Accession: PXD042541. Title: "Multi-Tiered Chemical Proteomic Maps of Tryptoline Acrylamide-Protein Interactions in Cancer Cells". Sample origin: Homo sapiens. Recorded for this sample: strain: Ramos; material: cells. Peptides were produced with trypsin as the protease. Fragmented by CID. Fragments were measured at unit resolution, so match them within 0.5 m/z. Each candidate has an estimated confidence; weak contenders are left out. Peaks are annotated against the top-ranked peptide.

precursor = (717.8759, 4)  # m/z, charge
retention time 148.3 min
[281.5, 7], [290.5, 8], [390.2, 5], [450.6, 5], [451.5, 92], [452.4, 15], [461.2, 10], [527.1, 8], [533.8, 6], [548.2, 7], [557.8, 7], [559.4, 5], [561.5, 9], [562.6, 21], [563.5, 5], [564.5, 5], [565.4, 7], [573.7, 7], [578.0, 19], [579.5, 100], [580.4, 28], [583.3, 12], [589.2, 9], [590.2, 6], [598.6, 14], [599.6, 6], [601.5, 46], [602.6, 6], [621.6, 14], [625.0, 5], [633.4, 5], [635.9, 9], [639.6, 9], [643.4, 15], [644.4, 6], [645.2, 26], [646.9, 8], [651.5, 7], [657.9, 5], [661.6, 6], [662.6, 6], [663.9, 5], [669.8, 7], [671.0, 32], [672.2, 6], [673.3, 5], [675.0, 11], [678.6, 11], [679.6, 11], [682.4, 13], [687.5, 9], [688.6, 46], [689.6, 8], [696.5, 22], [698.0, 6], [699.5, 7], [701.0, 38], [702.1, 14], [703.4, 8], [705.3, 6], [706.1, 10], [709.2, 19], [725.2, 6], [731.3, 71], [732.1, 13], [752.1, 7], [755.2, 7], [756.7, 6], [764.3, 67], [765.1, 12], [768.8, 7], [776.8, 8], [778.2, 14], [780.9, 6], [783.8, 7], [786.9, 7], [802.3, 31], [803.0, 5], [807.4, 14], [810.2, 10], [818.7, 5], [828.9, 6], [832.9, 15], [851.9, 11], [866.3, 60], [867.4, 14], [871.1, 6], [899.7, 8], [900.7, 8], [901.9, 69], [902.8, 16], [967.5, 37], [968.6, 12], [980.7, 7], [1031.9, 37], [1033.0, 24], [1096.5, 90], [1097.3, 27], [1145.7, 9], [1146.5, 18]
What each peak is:
y1+	451.5
y2+	579.5
y3+	678.6
y4+	807.4
b2+	565.4
b7++	621.6
b8++	671.0
b10++	802.3
b11++	866.3
b12++	901.9
b13++	967.5
b14++	1031.9
b15++	1096.5
b16++	1145.7
y2-H2O+	561.5
a1+	390.2
y1+ iso1	452.4
y2+ iso1	580.4
Suggested sequence: [+304.2071]-IM[+15.9949]DRFEEVVYQAMEEVQK[+304.2071]
Est. probability: 99%
Mods: a TMTpro tag on the N-terminus, oxidation on M2 and a TMTpro tag on K18
Elemental formula: C114[13C]14H204N26[15N]4O39S2
Precursor error: +1.8 ppm
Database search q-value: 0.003
Protein: Transforming acidic coiled-coil-containing protein 3 (TACC3, Q9Y6A5)
Position in protein: 675-692
Precursor neutral mass: 2867.474 Da